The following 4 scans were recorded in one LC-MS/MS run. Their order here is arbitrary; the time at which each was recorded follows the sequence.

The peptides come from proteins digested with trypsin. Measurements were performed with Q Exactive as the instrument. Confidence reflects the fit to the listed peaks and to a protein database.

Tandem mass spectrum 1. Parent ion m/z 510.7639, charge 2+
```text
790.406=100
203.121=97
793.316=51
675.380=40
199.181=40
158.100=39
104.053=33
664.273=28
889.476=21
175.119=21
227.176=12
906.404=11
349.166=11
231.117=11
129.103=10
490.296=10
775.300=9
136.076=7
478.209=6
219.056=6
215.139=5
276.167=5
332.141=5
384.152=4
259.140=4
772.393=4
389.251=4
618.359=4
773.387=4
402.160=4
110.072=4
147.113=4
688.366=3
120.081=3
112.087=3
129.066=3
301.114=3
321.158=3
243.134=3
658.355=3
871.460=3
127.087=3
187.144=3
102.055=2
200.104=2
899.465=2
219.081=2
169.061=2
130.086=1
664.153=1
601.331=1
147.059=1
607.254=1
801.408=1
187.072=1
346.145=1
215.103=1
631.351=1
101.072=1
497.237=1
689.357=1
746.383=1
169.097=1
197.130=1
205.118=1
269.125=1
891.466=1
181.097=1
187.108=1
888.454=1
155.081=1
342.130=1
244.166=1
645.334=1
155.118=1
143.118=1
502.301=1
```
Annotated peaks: {"175.12": "y1", "276.17": "y2", "389.25": "y3", "490.30": "y4", "618.36": "y5", "675.38": "y6", "790.41": "y7", "889.48": "y8", "231.12": "b2", "346.15": "b3", "259.14": "y2-NH3", "601.33": "y5-NH3", "658.36": "y6-NH3", "772.39": "y7-H2O", "773.39": "y7-NH3", "871.46": "y8-H2O", "203.12": "a2", "187.11": "VD-CO internal", "187.14": "TI-CO internal", "197.13": "TI-H2O internal", "215.10": "VD internal", "215.14": "TI internal", "301.11": "DGQ internal", "402.16": "DGQT internal", "101.07": "Q immonium", "104.05": "M immonium", "112.09": "R-NH3 immonium"}
Best candidate: MVDGQTITR (0.99)
Retention time: 19.3 min

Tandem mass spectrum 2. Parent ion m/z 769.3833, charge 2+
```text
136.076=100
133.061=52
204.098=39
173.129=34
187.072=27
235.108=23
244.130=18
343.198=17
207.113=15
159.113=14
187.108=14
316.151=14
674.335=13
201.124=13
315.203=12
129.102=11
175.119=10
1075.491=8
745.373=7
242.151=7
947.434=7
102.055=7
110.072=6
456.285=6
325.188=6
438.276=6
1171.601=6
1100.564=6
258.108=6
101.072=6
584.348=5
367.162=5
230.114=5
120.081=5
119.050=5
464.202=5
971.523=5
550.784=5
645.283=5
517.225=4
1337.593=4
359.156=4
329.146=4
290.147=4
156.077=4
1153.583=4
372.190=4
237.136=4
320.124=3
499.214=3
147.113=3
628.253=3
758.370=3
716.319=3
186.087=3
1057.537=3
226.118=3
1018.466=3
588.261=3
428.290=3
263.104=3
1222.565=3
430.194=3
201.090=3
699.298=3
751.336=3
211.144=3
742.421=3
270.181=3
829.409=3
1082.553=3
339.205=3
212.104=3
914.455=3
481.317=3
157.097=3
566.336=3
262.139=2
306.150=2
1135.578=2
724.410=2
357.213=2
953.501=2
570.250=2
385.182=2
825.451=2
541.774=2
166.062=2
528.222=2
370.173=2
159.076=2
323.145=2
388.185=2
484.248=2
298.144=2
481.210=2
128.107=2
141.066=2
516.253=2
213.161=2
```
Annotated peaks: {"133.06": "y1", "204.10": "y2", "367.16": "y3", "187.11": "b2", "244.13": "b3", "343.20": "b4", "456.29": "b5", "584.35": "b6", "742.42": "b8", "971.52": "b10", "1100.56": "b11", "1171.60": "b12", "186.09": "y2-H2O", "187.07": "y2-NH3", "226.12": "b3-H2O", "325.19": "b4-H2O", "438.28": "b5-H2O", "566.34": "b6-H2O", "724.41": "b8-H2O", "825.45": "b9-H2O", "953.50": "b10-H2O", "1082.55": "b11-H2O", "1153.58": "b12-H2O", "159.11": "a2", "315.20": "a4", "428.29": "a5", "129.10": "VG-CO internal", "141.07": "GT-H2O internal", "157.10": "VG internal", "159.08": "GT internal", "201.09": "EA internal", "207.11": "AY-CO internal", "212.10": "TQ-H2O internal", "213.16": "VL internal", "230.11": "TQ internal", "235.11": "AY internal", "242.15": "LQ internal", "258.11": "QE internal", "270.18": "GVL internal", "329.15": "QEA internal", "359.16": "TQE internal", "388.19": "QGTT internal", "430.19": "TQEA internal", "101.07": "Q immonium", "102.06": "E immonium", "136.08": "Y immonium"}
Best candidate: SVGVLQGTTQEAYAN (0.99)
Retention time: 30.5 min

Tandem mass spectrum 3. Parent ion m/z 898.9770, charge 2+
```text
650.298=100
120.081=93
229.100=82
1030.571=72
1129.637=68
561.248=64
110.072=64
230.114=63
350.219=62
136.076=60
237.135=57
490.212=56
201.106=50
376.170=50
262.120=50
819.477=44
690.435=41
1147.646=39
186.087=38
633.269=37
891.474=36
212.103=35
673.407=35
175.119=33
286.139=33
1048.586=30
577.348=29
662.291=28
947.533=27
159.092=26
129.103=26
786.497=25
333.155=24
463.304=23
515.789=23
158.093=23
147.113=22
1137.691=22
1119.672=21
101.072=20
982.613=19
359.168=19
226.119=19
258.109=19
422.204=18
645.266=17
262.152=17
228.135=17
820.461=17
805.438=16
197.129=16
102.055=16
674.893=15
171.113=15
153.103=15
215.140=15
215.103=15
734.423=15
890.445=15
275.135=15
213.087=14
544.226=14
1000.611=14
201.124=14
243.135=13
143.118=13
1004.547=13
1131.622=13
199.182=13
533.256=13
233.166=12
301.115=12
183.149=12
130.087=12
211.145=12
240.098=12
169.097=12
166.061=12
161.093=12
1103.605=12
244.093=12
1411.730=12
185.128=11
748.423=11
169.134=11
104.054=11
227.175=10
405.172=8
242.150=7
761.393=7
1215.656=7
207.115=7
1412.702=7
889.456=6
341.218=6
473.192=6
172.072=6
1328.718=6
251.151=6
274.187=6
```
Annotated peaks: {"161.09": "y2", "275.14": "y3", "422.20": "y4", "650.30": "y6", "237.14": "b2", "350.22": "b3", "463.30": "b4", "577.35": "b5", "690.44": "b6", "819.48": "b7", "947.53": "b8", "1048.59": "b9", "1147.65": "b10", "258.11": "y3-NH3", "405.17": "y4-NH3", "633.27": "y6-NH3", "673.41": "b6-NH3", "1030.57": "b9-H2O", "515.79": "b9-H2O++", "1129.64": "b10-H2O", "333.16": "FNA internal", "341.22": "IIN internal", "376.17": "PMF internal", "490.21": "PMFN internal", "561.25": "PMFNA internal", "101.07": "Q immonium", "102.06": "E immonium", "104.05": "M immonium", "110.07": "H immonium", "120.08": "F immonium"}
Best candidate: VHIINLEQTVPMFNAA (0.99)
Retention time: 49.8 min

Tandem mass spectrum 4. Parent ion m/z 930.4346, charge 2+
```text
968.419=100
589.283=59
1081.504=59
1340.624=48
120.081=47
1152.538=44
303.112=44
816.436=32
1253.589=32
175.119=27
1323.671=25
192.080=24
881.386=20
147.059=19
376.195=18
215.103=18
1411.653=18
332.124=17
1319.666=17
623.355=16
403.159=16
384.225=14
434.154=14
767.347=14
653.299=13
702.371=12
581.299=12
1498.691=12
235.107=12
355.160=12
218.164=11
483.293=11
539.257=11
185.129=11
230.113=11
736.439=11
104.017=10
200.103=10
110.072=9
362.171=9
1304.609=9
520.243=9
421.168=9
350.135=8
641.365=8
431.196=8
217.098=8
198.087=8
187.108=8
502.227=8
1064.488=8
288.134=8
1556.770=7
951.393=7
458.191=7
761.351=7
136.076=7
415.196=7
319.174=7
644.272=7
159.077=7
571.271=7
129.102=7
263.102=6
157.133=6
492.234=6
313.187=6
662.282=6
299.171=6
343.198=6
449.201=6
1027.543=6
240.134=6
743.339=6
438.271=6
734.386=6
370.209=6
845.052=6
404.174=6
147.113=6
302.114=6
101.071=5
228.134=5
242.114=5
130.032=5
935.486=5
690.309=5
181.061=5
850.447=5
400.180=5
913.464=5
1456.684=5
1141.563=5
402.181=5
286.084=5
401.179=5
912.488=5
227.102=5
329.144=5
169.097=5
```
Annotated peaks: {"175.12": "y1", "319.17": "y3", "376.20": "y4", "539.26": "y5", "653.30": "y6", "767.35": "y7", "881.39": "y8", "968.42": "y9", "1081.50": "y10", "1152.54": "y11", "1253.59": "y12", "1340.62": "y13", "1411.65": "y14", "1498.69": "y15", "215.10": "b2", "362.17": "b3", "449.20": "b4", "520.24": "b5", "951.39": "y9-NH3", "1064.49": "y10-NH3", "431.20": "b4-H2O", "502.23": "b5-H2O", "690.31": "b7-H2O", "761.35": "b8-H2O", "187.11": "a2", "157.13": "AI-CO internal", "159.08": "SA internal", "185.13": "AI internal", "217.10": "FS-H2O internal", "235.11": "FS internal", "263.10": "DF internal", "332.12": "DFS-H2O internal", "350.14": "DFS internal", "120.08": "F immonium", "136.08": "Y immonium"}
Best candidate: VDFSASTAISNNNYGGSR (0.99)
Retention time: 30.0 min